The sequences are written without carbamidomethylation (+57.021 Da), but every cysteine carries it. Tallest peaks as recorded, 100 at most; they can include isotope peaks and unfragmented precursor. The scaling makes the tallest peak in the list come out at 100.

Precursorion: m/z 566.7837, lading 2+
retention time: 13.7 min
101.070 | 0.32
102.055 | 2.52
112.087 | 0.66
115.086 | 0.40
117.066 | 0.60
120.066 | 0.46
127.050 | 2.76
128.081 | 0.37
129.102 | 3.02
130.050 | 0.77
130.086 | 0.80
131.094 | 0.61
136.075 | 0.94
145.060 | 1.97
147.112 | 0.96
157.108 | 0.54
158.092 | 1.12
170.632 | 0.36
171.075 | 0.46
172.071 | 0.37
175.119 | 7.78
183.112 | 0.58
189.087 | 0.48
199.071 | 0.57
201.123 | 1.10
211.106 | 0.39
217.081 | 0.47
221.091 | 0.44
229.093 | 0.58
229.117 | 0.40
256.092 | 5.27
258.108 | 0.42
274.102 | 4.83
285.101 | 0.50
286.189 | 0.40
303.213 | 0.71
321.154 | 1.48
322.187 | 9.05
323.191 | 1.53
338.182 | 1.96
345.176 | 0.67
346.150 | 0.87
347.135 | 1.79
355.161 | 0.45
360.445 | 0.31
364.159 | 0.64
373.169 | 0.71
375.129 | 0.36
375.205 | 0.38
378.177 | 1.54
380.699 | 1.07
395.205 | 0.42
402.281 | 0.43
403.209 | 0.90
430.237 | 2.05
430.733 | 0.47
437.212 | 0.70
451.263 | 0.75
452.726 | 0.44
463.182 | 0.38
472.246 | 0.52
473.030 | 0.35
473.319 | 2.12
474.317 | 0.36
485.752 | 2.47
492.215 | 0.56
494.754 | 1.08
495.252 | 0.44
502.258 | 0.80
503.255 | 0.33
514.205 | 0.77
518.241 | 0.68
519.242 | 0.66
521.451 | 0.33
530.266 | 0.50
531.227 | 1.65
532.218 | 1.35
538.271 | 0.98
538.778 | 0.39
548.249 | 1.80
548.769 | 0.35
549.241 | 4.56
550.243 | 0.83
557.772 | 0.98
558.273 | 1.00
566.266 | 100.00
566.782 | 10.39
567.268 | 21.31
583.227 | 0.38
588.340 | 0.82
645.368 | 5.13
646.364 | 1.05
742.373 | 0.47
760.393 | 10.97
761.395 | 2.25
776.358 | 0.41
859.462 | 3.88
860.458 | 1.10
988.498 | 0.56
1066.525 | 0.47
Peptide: GSEVDGDAVKR (99%)
PTMs: none
Elemental formula: C45H77N15O19
Calculated mass: 1131.5520 Da
Share of listed intensity explained: 32%
Measured neutral mass: 1131.553 Da
Matched peaks: 760.393 (y7), 566.782 (prec²⁺), 175.119 (y1), 256.092 (b3-H2O), 645.368 (y6), 274.102 (b3), 859.462 (y8), 127.050 (b2-H2O), 102.055 (imm(E)), 485.752 (y9-H2O²⁺), 761.395 (y7 13C), 473.319 (y4), 430.237 (y8²⁺), 145.060 (b2), 158.092 (y1-NH3), 201.123 (internal EV-CO), 860.458 (y8 13C), 494.754 (y9²⁺), 380.699 (y7²⁺), 558.273 (prec-NH3²⁺), 538.271 (y10²⁺), 557.772 (prec-H2O²⁺), 588.340 (y5), 303.213 (y2), 373.169 (b4), 345.176 (a4), 112.087 (imm(R-NH3)), 117.066 (a2), 199.071 (internal SE-H2O), 988.498 (y9), 157.108 (y1-H2O), 189.087 (internal SE-CO), 217.081 (internal SE), 355.161 (b4-H2O), 495.252 (y9²⁺ 13C), 402.281 (y3), 229.117 (internal EV), 286.189 (y2-NH3), 211.106 (internal EV-H2O), 538.778 (y10²⁺ 13C)

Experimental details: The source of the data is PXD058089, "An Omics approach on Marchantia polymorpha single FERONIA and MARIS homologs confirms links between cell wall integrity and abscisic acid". The origin of the sample is Marchantia polymorpha. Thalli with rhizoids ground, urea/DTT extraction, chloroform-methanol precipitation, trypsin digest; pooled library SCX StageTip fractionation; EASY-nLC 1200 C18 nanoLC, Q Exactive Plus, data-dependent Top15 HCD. Recorded for this sample: run type: fraction series; material: thallus with rhizoids; pooled conditions: Tak-1, Tak-2, Mpfer-1, Mpmri-1; extract: strong cation exchange fractionation; fraction: SCX fraction 5. Enzyme: trypsin. Instrument: Q Exactive Plus; fragmentation: HCD.